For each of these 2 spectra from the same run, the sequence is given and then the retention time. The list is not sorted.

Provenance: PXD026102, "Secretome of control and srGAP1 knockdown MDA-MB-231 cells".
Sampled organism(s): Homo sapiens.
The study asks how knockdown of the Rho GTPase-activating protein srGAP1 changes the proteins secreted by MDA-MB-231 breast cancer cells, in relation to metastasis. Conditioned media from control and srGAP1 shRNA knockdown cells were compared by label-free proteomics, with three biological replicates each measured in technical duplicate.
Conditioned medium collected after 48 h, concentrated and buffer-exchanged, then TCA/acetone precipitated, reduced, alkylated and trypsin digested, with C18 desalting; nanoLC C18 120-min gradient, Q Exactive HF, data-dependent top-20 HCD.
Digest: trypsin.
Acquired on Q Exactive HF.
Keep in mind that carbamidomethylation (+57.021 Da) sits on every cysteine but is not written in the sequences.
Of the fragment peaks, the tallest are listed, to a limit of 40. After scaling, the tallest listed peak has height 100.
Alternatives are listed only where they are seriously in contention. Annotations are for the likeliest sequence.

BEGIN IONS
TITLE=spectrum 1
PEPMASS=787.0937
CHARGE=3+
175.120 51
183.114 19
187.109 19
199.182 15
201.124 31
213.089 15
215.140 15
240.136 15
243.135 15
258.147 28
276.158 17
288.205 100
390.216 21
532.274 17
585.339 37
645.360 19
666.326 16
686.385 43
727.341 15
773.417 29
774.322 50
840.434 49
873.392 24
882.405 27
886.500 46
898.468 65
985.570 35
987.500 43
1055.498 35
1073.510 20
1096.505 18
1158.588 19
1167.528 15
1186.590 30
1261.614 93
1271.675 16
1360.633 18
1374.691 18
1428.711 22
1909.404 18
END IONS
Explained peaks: 175.120 (y1) | 288.205 (y2) | 532.274 (y4) | 645.360 (y5) | 773.417 (y6) | 886.500 (y7) | 985.570 (y8) | 585.339 (b5) | 686.385 (b6) | 898.468 (b8) | 1261.614 (b11) | 1374.691 (b12) | 183.114 (int IS-H2O) | 201.124 (int IS) | 213.089 (int PD) | 215.140 (int LE-CO) | 243.135 (int LE)
Peptide: RISLDTPDFTDIVLQLEDIR
Match confidence: 0.99
Alternative assignments: none
Eluted at 79.8 min

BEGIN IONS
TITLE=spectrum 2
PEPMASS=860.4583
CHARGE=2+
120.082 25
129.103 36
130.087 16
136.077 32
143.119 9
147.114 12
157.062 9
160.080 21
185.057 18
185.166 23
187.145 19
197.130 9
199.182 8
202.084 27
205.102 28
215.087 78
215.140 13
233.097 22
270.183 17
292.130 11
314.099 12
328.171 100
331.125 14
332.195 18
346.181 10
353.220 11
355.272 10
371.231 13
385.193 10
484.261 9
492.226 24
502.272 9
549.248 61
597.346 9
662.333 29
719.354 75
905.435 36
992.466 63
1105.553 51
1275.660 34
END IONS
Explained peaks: 147.114 (y1) | 332.195 (y3) | 492.226 (y4) | 549.248 (y5) | 662.333 (y6) | 719.354 (y7) | 905.435 (y8) | 992.466 (y9) | 1105.553 (y10) | 1275.660 (y12) | 233.097 (b2) | 346.181 (b3) | 502.272 (b5) | 129.103 (y1-H2O) | 130.087 (y1-NH3) | 215.087 (b2-H2O) | 328.171 (b3-H2O) | 484.261 (b5-H2O) | 597.346 (b6-H2O) | 205.102 (a2) | 187.145 (int TL-CO) | 197.130 (int TL-H2O) | 215.140 (int TL) | 270.183 (int LVG) | 371.231 (int TLVG)
Peptide: MTLVGIISWGLGCGQK
Match confidence: 0.99
Alternative assignments: none
Eluted at 80.4 min